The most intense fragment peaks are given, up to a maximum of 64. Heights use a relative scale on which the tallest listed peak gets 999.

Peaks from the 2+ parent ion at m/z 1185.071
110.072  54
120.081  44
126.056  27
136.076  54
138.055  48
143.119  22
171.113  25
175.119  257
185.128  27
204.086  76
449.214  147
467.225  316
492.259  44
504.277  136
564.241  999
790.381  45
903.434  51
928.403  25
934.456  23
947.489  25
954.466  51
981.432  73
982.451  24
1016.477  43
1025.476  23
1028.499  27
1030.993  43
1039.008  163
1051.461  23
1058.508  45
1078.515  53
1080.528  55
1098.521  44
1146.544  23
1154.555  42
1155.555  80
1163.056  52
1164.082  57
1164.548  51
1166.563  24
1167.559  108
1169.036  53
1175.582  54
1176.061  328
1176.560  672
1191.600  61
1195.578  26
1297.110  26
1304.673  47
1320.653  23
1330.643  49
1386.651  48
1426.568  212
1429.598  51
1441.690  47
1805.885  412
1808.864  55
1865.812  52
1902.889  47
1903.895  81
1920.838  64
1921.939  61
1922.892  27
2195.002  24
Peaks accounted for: 110.072 imm H; 136.076 imm Y; 175.119 y1; 449.214 b3; 504.277 y4; 564.241 b4; 903.434 y15²⁺; 1039.008 y17²⁺; 1078.515 y9; 1176.061 p-H2O²⁺; 1176.560 p-NH3²⁺; 1191.600 y10; 1304.673 y11; 1805.885 y15; 1902.889 y16-H2O; 1903.895 y16-NH3; 2195.002 b18
Call: YERDSNYHLLMSVQESLER
Conf.: very high
Modified residues: none; Calculated monoisotopic mass: 2368.1118 Da; Bond coverage: 8 of 18; Source protein: Glutamate dehydrogenase 1, mitochondrial (GLUD1, P00367); Precursor neutral mass: 2368.127 Da; Order taken from the database: Y1-E2, S5-H8, M11-E15, S16-E18

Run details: The analysed material came from Homo sapiens. Recorded for this sample: material: prostate tissue, FFPE radical prostatectomy; extract: whole cell protein extract, FASP digest; method: super-SILAC spike-in, SAX fractionation, Q Exactive. Enzyme: trypsin. Which fragmentation method? HCD.